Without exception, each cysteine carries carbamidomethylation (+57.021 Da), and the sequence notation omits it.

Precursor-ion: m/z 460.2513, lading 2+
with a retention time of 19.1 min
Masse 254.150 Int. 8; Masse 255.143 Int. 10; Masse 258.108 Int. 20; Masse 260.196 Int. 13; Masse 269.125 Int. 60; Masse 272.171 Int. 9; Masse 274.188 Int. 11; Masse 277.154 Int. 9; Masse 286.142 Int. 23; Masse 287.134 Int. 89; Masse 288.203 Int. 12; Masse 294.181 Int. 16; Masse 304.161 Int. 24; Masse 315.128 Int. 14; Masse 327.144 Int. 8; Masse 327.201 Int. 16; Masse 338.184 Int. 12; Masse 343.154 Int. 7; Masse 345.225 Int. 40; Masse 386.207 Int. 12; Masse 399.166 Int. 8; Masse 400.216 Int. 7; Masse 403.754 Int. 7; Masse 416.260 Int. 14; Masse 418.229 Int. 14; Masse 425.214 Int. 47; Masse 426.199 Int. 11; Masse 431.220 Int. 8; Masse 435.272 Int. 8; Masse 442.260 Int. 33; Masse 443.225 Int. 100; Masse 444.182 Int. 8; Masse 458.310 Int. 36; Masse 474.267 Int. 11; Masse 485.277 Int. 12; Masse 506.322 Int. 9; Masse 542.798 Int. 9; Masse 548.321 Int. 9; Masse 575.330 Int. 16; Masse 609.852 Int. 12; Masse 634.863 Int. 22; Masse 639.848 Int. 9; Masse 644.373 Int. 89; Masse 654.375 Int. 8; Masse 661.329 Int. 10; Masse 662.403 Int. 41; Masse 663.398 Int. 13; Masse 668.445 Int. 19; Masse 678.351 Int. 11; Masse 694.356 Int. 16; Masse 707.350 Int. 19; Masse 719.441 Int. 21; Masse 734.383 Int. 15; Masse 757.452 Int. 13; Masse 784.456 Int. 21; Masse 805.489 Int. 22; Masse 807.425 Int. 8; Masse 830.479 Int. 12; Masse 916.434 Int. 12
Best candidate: EQGFLAVR - very strong, 98%
Intensity explained: 22% | Observed mass: 918.488 Da
Peak annotations: 287.13 is a3 | 662.40 is y6 | 345.23 is y3 | 458.31 is y4 | 258.11 is b2 | 315.13 is b3 | 274.19 is y2 | 444.18 is b4-H2O

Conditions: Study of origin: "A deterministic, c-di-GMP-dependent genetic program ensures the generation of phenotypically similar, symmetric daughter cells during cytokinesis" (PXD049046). The sample material stems from Myxococcus xanthus. Experimental condition: material: cells; treatment: biotin 100 µM and cephalexin 35 µg/ml; time: 4 h; medium: 1% CTT liquid medium; extract: streptavidin enrichment of biotinylated proteins, on-bead tryptic digest. Proteolysis was carried out with trypsin. Instrument and fragmentation method: Orbitrap Exploris 480, HCD.